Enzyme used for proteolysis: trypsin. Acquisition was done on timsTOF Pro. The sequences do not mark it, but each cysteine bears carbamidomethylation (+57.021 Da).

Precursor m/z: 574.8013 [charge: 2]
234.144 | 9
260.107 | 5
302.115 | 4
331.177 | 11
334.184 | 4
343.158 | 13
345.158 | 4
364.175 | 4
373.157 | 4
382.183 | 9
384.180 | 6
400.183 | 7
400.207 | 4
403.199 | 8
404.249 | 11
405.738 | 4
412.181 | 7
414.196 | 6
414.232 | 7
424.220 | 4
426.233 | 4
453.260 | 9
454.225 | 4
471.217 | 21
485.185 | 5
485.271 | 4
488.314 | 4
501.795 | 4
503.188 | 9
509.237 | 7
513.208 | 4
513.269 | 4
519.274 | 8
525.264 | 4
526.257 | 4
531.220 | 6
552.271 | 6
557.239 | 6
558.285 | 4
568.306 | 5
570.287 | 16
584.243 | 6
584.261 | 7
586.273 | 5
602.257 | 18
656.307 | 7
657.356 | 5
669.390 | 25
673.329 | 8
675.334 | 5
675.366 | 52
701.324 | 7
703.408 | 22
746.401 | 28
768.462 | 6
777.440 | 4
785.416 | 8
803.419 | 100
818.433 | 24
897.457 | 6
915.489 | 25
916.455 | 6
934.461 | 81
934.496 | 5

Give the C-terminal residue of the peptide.
K, lysine.

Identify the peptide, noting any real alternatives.
TIMGAVGDAVSK
Assignment confidence: high

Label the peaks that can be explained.
234.14 y2; 404.25 y4; 519.27 y5; 675.37 y7; 746.40 y8; 803.42 y9; 934.46 y10; 403.20 b4; 558.29 y6-H2O; 657.36 y7-H2O; 785.42 y9-H2O; 916.46 y10-H2O; 260.11 internal MGA; 343.16 internal AVGD
Further peaks fit a co-eluting peptide: AYPDTNSLLR (2+, m/z 575.30): 488.31 y4; 703.41 y6; 818.43 y7; 915.49 y8